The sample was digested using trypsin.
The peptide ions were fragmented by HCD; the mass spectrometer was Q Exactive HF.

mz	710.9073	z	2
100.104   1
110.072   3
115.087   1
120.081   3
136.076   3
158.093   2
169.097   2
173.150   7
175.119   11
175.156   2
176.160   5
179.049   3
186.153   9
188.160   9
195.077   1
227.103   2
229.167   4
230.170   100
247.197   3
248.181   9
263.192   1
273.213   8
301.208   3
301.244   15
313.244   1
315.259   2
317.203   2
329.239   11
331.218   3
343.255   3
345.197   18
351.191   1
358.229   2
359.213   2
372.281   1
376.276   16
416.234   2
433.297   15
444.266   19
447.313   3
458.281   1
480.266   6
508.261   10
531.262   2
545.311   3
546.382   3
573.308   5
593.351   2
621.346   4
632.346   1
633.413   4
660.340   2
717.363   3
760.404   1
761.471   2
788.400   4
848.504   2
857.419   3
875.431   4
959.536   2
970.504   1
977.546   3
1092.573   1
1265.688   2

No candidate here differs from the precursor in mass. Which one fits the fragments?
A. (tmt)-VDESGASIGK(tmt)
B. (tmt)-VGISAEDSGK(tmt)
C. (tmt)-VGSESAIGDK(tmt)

A fits best. b and y ions that find a matching peak: 15 for A, 4 for B and 4 for C.

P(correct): 99%
Peak identities: whole tag (230.170) | a1 (301.244) | b1 (329.239) | y1 (376.276) | y2 (433.297) | b2 (444.266) | a3 (545.311) | y3 (546.382) | b3 (573.308) | a4 (632.346) | y4 (633.413) | b4 (660.340) | b5 (717.363) | a6 (760.404) | y6 (761.471) | b6 (788.400) | y7 (848.504) | b7-H2O (857.419) | b7 (875.431) | y8-H2O (959.536) | b8-H2O (970.504) | y8 (977.546) | y9 (1092.573)